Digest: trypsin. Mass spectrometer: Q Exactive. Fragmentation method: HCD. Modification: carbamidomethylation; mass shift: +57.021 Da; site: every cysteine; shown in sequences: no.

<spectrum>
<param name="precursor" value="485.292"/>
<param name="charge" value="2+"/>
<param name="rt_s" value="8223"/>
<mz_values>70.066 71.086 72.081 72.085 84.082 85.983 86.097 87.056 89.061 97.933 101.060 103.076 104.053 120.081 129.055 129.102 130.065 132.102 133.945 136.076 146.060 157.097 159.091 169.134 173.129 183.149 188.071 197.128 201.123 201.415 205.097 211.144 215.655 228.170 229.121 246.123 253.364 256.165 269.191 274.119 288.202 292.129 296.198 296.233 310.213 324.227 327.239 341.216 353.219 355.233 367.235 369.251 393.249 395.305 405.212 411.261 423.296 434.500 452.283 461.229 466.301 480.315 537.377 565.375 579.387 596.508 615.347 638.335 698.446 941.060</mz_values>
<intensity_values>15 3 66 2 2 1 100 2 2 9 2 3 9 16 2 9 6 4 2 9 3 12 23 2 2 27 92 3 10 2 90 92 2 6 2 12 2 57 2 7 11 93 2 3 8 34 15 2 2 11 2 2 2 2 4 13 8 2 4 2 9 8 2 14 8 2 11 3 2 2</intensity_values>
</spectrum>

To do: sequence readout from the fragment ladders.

Precursor m/z 485.292, charge 2+, neutral mass 968.569 Da.

From the C-terminus, the y series, with water plus one proton (19.018) as its origin:
y1 205.097: +186.079 = W
y2 292.129: +87.032 = S
y3 405.212: +113.083 = L/I
y5 615.347: +210.135 = a gap consistent with L/I + P
Step from the final y ion to the whole peptide (MH+): 354.23 = a stretch of undetermined residues

The b ladder begins at 1.007 (a proton) and is read from the N-terminus:
b? 157.097: +156.090 = a gap consistent with R, or G + V
b? 256.165: +99.068 = V
b? 355.233: +99.068 = V
b? 452.283: +97.050 = P
b? 565.375: +113.092 = L/I
Subtract the last b ion from the whole peptide (MH+, less water): 386.19 = a stretch of undetermined residues

Partial sequence: [156.090 Da]VVPLLSW. Read L as L or I.

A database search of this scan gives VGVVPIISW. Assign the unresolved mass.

The gap of 156.090 is VG, calculated 156.090.
Its calculated mass is 968.570 Da, and the precursor gives 968.569.

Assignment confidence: very high
Peaks accounted for:
* 70.066 = immonium P
* 72.081 = immonium V
* 86.097 = immonium L/I
* 129.102 = a2
* 157.097 = b2
* 159.091 = immonium W
* 169.134 = internal-VP-CO
* 173.129 = internal-IS-CO
* 183.149 = internal-PI-CO
* 197.128 = internal-VP
* 201.123 = internal-IS
* 205.097 = y1
* 211.144 = internal-PI
* 228.170 = a3
* 256.165 = b3
* 274.119 = y2-H2O
* 292.129 = y2
* 296.198 = internal-VVP
* 310.213 = internal-VPI
* 324.227 = internal-PII
* 327.239 = a4
* 353.219 = internal-GVVP
* 355.233 = b4
* 405.212 = y3
* 411.261 = internal-PIIS
* 423.296 = internal-VPII
* 452.283 = b5
* 537.377 = a6
* 565.375 = b6
* 615.347 = y5